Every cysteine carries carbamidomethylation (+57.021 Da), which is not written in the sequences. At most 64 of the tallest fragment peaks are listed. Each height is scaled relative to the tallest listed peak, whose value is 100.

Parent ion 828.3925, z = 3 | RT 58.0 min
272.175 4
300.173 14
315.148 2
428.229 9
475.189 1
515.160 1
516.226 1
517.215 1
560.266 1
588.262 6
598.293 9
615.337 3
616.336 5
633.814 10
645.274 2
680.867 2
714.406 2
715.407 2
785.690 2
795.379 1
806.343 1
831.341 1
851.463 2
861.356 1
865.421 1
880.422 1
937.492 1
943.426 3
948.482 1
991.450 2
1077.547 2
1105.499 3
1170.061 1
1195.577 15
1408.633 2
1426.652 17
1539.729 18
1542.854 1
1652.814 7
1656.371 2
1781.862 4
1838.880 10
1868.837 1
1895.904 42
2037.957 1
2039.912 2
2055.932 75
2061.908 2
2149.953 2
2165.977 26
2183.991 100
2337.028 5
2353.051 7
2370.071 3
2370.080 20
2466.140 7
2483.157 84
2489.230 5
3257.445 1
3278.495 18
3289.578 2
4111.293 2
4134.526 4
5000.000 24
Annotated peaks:
y5: 615.34
y6: 714.41
y7: 851.46
y10: 1195.58
y10 2+: 598.29
y11 2+: 633.81
y12: 1426.65
y13: 1539.73
y14: 1652.81
y15: 1781.86
y16: 1838.88
y17: 1895.90
y18: 2055.93
y19: 2183.99
y20: 2370.07
b2: 300.17
b3: 428.23
b4: 588.26
b7: 831.34
b16: 1868.84
y12-H2O: 1408.63
y19-H2O: 2165.98
y20-NH3: 2353.05
a2: 272.18
a4: 560.27
precursor: 2483.16
internal WQ: 315.15
Shortlist:
#1 LWQCGGELLCAPCSHVGHVFR, 99%
Theoretical neutral mass: 2482.1457 Da; Intensity explained: 78%; Measured neutral mass: 2482.156 Da; Order not fixed by the main ion series: P12-S14, G17-R21

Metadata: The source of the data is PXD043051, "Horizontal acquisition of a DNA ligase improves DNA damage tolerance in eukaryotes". The sample originates from Adineta vaga. Sample details: material: whole animal soluble protein extract. The proteins underwent trypsin digestion. Instrument of acquisition: timsTOF Pro.